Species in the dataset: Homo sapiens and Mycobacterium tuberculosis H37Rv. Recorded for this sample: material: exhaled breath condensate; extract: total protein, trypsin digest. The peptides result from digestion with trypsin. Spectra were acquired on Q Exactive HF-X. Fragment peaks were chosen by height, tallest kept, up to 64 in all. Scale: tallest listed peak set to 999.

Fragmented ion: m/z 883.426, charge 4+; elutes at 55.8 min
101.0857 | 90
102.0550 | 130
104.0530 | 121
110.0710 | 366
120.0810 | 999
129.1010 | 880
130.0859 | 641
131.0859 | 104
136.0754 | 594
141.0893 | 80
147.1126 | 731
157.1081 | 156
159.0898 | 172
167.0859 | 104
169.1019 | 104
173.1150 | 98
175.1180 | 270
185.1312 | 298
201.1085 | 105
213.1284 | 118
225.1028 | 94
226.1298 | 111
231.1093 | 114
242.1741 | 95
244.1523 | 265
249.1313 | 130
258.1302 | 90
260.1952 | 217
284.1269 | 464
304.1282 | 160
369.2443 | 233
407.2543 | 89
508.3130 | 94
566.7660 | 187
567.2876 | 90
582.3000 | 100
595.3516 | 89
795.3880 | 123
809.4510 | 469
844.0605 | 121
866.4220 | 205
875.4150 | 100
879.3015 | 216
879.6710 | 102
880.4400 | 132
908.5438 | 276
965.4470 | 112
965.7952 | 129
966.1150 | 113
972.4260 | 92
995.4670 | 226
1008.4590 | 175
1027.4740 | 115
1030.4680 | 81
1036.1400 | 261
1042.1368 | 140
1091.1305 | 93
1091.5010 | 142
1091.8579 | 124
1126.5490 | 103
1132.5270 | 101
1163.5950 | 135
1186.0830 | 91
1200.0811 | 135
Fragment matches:
ion	m/z
y(1)	147.11
y(2)	260.20
y(4)	508.31
y(7)	880.44
y(8)	995.47
y(9)	1132.53
y(9)++	566.77
b(20)++	1126.55
b(21)++	1200.08
b(25)+++	965.45
b(26)+++	1008.46
b(27)+++	1042.14
y(1)-H2O	129.10
y(1)-NH3	130.09
imm(E)	102.06
imm(M)	104.05
imm(H)	110.07
imm(F)	120.08
Suggested sequence: DDNPNLPRLVRPEVDVM[Oxidation]CTAFHDNEETFLK
Reliability: likely
Not ruled out: none found